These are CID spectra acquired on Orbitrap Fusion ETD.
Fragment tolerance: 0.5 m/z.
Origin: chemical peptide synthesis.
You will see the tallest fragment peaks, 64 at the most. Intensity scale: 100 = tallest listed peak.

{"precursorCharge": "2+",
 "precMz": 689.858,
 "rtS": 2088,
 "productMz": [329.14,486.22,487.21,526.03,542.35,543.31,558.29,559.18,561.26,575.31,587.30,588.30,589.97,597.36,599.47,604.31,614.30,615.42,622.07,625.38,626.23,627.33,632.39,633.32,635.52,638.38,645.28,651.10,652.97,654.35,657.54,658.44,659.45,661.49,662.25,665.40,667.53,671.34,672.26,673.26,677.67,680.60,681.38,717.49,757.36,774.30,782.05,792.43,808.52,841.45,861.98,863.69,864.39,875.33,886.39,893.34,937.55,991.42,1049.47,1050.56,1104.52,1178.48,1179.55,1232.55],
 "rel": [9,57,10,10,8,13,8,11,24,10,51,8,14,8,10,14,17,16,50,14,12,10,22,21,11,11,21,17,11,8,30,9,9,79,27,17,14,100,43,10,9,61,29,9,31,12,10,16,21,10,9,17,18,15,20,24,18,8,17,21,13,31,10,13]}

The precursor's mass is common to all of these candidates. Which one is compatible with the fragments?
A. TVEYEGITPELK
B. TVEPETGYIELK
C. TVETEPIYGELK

A, sequence TVEYEGITPELK. Number of matched b and y ions: 11 for A, 6 for B and 5 for C.

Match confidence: high
Ions assigned: 486.22 y4; 587.30 y5; 757.36 y7; 886.39 y8; 1049.47 y9; 1178.48 y10; 589.97 y10++; 622.07 b5; 792.43 b7; 893.34 b8; 1232.55 b11; 774.30 b7-H2O; 875.33 b8-H2O; 680.60 prec-H2O++; 487.21 y4 13C; 588.30 y5 13C; 1179.55 y10 13C